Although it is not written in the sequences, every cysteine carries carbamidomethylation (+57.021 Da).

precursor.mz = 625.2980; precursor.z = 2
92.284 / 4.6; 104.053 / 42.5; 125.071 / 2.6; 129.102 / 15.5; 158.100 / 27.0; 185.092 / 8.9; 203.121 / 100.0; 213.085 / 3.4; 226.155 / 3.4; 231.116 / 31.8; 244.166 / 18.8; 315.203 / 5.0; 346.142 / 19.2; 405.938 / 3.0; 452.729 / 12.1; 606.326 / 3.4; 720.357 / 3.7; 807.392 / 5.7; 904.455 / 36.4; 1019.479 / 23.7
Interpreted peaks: {"y2": 244.166, "y3": 315.203, "y6": 606.326, "y7": 720.357, "y8": 807.392, "y9": 904.455, "y9(2+)": 452.729, "y10": 1019.479, "b2": 231.116, "b3": 346.142, "y1-H2O": 129.102, "y2-H2O": 226.155, "a2": 203.121, "PS internal": 185.092, "DP internal": 213.085, "imm M": 104.053}
Top hit: MVDPSNAGYAPK
Match confidence: 99%
Next best: -
PTMs: none
Calculated mass: 1248.5809 Da
Precursor mass error: +0.5 ppm
Cleavages seen: 7 of 11
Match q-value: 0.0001
Protein: Carbamoyl phosphate synthase arginine-specific large chain (THAPSDRAFT_40323, B8BZG0)
Precursor neutral mass: 1248.581 Da
Residues whose order the peaks leave open: M1-V2, A7-Y9, P11-K12

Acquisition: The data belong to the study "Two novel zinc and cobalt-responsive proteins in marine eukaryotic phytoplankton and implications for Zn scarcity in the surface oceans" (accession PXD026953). Recorded for this sample: organism: Thalassiosira pseudonana; strain: CCMP1335; material: whole cells; treatment: zinc added (no cobalt); time: log phase; medium: EDTA-buffered trace metal seawater medium. Digestion was done with trypsin. The mass spectrometer used for acquisition was Q Exactive.